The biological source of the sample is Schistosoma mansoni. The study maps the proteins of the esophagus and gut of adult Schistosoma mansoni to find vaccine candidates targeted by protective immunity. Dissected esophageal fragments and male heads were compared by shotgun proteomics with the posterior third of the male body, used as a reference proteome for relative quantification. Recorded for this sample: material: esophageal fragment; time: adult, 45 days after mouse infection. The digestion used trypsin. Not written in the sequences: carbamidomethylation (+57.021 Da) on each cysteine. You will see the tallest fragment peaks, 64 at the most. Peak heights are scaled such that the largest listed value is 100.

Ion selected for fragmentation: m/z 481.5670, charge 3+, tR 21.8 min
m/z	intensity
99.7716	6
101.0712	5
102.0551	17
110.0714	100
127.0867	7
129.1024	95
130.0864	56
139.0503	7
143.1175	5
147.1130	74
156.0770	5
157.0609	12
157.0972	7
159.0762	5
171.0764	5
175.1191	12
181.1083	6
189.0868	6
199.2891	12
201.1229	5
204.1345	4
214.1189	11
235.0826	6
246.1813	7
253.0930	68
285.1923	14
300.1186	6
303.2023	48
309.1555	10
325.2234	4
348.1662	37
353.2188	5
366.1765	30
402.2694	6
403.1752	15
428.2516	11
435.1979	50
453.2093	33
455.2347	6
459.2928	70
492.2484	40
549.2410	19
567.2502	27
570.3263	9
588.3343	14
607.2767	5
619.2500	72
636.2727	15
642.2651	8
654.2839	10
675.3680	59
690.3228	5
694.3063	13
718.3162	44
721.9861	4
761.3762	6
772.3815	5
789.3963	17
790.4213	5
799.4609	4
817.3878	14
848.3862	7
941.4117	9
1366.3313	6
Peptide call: HDLSNSNSEGVGVK, probability 0.99
PTMs: none; Intensity explained: 68%; Bonds covered: 12 of 13; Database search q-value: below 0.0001; Protein's organism: Schistosoma mansoni; Measured neutral mass: 1441.679 Da
Explained peaks:
110.0714,immonium H
129.1024,y1-H2O
147.1130,y1
459.2928,y5
253.0930,b2
675.3680,y7
130.0864,y1-NH3
435.1979,b4-H2O
303.2023,y3
348.1662,b3-H2O
453.2093,b4
366.1765,b3
567.2502,b5
549.2410,b5-H2O
102.0551,immonium E
636.2727,b6-H2O
285.1923,y3-H2O
588.3343,y6
214.1189,GVG internal
654.2839,b6
570.3263,y6-H2O
157.0972,GV internal
246.1813,y2
235.0826,b2-H2O
402.2694,y4
772.3815,y8-NH3
201.1229,LS internal